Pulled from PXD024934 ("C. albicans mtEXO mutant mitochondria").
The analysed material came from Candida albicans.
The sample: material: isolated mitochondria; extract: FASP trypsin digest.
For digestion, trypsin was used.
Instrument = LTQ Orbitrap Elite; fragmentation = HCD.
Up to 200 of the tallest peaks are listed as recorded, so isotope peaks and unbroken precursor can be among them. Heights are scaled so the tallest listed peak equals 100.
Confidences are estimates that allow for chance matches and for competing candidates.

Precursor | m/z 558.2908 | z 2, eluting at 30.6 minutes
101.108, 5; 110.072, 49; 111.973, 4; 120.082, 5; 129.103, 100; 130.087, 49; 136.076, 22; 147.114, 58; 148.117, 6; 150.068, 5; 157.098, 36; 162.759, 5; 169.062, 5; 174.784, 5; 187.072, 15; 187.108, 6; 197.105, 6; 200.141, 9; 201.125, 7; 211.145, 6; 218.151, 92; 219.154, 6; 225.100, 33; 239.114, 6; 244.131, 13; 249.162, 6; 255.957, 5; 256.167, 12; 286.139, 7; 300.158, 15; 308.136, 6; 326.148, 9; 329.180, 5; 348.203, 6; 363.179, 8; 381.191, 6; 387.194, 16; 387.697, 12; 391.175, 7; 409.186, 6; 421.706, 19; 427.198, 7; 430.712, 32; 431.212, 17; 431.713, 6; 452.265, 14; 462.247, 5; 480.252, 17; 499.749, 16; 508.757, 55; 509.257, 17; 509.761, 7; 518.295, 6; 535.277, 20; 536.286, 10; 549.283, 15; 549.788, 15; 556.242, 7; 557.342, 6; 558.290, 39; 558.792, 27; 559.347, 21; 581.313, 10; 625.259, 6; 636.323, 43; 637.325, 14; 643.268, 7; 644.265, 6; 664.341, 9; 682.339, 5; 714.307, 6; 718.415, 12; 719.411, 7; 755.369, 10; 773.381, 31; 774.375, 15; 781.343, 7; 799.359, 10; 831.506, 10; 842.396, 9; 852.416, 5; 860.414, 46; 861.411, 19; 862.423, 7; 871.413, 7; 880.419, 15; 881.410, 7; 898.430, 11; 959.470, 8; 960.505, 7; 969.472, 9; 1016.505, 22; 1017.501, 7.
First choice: VGVSHTTSEAK - very high
PTMs: none
Error: +4.7 ppm
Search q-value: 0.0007
Protein's organism: Candida albicans
Precursor neutral mass: 1114.567 Da
Order taken from the database: T7-E9
Annotation: 147.11 y1, 218.15 y2, 535.28 y5, 636.32 y6, 773.38 y7, 387.19 y7^2+, 860.41 y8, 430.71 y8^2+, 1016.51 y10, 508.76 y10^2+, 157.10 b2, 256.17 b3, 480.25 b5, 581.31 b6, 898.43 b9, 969.47 b10, 130.09 y1-NH3, 200.14 y2-H2O, 201.13 y2-NH3, 329.18 y3-H2O, 755.37 y7-H2O, 842.40 y8-H2O, 421.71 y8-H2O^2+, 499.75 y10-H2O^2+, 462.25 b5-H2O, 664.34 b7-H2O, 880.42 b9-H2O, 129.10 a2, 452.27 a5, 549.28 precursor-H2O^2+, 558.29 precursor^2+, 187.11 int VS, 197.11 int SH-CO, 225.10 int SH, 239.11 int HT, 244.13 int GVS, 308.14 int SHT-H2O, 326.15 int SHT, 381.19 int GVSH, 427.20 int SHTT, 101.11 imm(K), 110.07 imm(H), 148.12 y1 isotope, 219.15 y2 isotope, 387.70 y7^2+ isotope, 431.21 y8^2+ isotope, 431.71 y8^2+ 2nd isotope, 509.26 y10^2+ isotope, 509.76 y10^2+ 2nd isotope, 549.79 precursor-H2O^2+ isotope, 558.79 precursor^2+ isotope, 637.33 y6 isotope, 861.41 y8 isotope, 1017.50 y10 isotope